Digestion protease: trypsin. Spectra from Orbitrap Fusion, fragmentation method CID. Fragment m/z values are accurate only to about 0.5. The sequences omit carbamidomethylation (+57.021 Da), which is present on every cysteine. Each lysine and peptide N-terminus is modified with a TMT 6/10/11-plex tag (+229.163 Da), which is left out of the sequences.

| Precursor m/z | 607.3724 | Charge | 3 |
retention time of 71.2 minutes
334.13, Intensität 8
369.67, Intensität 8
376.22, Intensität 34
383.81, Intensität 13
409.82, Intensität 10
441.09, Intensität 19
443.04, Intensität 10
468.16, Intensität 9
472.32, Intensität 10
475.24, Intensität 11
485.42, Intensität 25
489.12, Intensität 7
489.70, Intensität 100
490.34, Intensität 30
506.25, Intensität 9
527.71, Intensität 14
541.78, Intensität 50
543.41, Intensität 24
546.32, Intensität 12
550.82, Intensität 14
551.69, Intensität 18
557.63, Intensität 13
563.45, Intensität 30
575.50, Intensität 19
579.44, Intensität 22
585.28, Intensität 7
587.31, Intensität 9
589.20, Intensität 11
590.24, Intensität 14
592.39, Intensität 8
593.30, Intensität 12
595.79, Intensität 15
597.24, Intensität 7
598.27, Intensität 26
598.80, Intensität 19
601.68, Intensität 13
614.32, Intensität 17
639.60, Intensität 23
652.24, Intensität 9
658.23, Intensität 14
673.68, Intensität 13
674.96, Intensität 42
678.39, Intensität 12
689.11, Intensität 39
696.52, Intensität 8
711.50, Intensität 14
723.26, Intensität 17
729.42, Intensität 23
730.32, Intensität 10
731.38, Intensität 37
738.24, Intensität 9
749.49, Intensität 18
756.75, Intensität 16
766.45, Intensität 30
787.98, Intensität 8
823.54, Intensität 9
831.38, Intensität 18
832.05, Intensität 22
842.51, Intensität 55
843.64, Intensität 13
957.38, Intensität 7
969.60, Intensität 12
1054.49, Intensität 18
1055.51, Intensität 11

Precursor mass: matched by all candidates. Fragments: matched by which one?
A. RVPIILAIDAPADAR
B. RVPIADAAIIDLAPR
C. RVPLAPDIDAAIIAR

C; RVPLAPDIDAAIIAR. Match counts for b and y ions: 5 for A, 8 for B and 19 for C.

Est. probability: 99%
Annotation: b_5++ at 383.81, y_4 at 472.32, b_2 at 485.42, b_7++ at 489.70, y_10++ at 527.71, y_5 at 543.41, b_8++ at 546.32, y_11++ at 563.45, y_6-NH3 at 597.24, p-H2O+++ at 601.68, y_6 at 614.32, b_10++ at 639.60, b_11++ at 674.96, y_7 at 729.42, y_7 13C at 730.32, b_12++ at 731.38, b_5-NH3 at 749.49, b_5 at 766.45, b_13++ at 787.98, b_14++ at 823.54, y_8 at 842.51, y_8 13C at 843.64, y_9 at 957.38, y_10 at 1054.49, y_10 13C at 1055.51